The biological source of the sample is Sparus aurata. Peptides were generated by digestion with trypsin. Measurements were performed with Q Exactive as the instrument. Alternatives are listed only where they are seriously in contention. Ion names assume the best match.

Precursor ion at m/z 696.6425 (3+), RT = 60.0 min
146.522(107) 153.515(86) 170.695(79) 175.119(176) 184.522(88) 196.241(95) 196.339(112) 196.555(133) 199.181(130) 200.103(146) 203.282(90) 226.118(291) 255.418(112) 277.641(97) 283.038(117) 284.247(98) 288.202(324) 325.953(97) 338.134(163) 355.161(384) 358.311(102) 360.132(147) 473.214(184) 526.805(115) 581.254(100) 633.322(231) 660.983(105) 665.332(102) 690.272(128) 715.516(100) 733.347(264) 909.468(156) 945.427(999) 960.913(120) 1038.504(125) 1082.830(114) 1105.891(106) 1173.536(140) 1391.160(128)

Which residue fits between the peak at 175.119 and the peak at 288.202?
Gap 113.083: leucine or isoleucine (L/I), residue mass 113.084.

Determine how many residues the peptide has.
The peptide is 18 residues long.

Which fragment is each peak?
175.119 (y1) | 288.202 (y2) | 733.347 (y6) | 945.427 (y8) | 1173.536 (y10) | 200.103 (b2) | 360.132 (b3) | 473.214 (b4) | 690.272 (b6) | 355.161 (int. PQE)

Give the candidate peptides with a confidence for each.
1. AQC[+57.0215]LGC[+57.0215]PQEVPDNSEDLR (0.99)

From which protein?
Cystatin kininogen-type domain-containing protein (kng1, A0A671TP38), residues 143 to 160.